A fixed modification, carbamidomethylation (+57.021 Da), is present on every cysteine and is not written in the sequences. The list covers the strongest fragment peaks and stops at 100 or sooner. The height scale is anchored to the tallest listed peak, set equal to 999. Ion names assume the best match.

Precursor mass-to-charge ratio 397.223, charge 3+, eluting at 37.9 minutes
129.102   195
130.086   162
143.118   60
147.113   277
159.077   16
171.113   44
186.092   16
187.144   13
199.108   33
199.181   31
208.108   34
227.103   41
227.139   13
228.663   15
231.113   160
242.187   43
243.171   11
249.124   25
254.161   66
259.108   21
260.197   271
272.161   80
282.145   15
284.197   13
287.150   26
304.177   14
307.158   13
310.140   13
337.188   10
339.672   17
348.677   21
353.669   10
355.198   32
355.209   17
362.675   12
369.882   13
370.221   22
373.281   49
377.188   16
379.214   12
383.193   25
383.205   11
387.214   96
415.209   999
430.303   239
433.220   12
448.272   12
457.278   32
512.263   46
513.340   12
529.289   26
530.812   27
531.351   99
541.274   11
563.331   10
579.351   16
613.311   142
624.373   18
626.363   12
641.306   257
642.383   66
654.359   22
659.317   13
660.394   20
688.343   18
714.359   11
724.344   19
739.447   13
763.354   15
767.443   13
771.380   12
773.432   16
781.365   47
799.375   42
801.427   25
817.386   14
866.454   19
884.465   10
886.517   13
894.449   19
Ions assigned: 147.113 = y1 +K, 260.197 = y2 +L, 373.281 = y3 +L, 187.144 = y3 2+, 430.303 = y4 +G, 531.351 = y5 +T, 660.394 = y6 +E, 457.278 = y8 2+ +RP, 530.812 = y9 2+ +F, 433.220 = b3 +EFR, 659.317 = b5 +PE, 817.386 = b7 +TG, 129.102 = y1-H2O, 130.086 = y1-NH3, 242.187 = y2-H2O, 243.171 = y2-NH3, 513.340 = y5-H2O, 642.383 = y6-H2O, 370.221 = y7-H2O 2+, 448.272 = y8-H2O 2+, 259.108 = b2-H2O, 415.209 = b3-H2O, 208.108 = b3-H2O 2+, 512.263 = b4-H2O, 641.306 = b5-H2O, 799.375 = b7-H2O, 249.124 = a2, 143.118 = internal-GL-CO, 159.077 = internal-TG, 171.113 = internal-GL, 199.108 = internal-PE-CO, 227.103 = internal-PE, 254.161 = internal-RP, 272.161 = internal-TGL, 284.197 = internal-GLL, 304.177 = internal-FR, 383.205 = internal-RPE
Proposed peptides:
- EFRPETGLLK: 0.99
Modifications: none
Calculated mass: 1188.6503 Da
Intensity explained: 76%
Bonds covered: 9 of 9

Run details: The study's record names Sulfurospirillum multivorans and Sulfurospirillum cavolei NBRC 109482. Recorded for this sample: material: cells; extract: crude extract, short SDS gel cleanup. The proteins were cleaved with trypsin. Spectra from Orbitrap Fusion, fragmentation method HCD.